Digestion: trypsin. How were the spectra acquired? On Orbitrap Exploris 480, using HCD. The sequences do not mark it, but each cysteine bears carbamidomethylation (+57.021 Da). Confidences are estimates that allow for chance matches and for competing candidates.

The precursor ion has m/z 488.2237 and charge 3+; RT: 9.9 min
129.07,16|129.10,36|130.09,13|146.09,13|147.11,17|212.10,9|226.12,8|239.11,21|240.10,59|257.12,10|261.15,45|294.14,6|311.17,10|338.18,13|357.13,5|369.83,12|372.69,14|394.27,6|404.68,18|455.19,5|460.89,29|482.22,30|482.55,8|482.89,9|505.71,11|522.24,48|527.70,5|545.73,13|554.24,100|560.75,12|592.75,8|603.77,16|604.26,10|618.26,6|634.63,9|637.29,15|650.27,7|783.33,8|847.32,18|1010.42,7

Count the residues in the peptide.
The peptide is 12 residues long.

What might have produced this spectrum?
QQVPSDM(ox)REDNK
Assignment confidence: 99%

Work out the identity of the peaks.
147.11  y1
261.15  y2
404.68  y6 2+
505.71  y8 2+
554.24  y9 2+
369.83  y9 3+
603.77  y10 2+
257.12  b2
129.10  y1-H2O
130.09  y1-NH3
372.69  y6-CH4SO 2+
522.24  y9-CH4SO 2+
545.73  y9-NH3 2+
239.11  b2-H2O
240.10  b2-NH3
338.18  b3-H2O
637.29  b6-H2O
592.75  b10-H2O 2+
650.27  b11-NH3 2+
482.22  p-H2O 3+
482.55  p-NH3 3+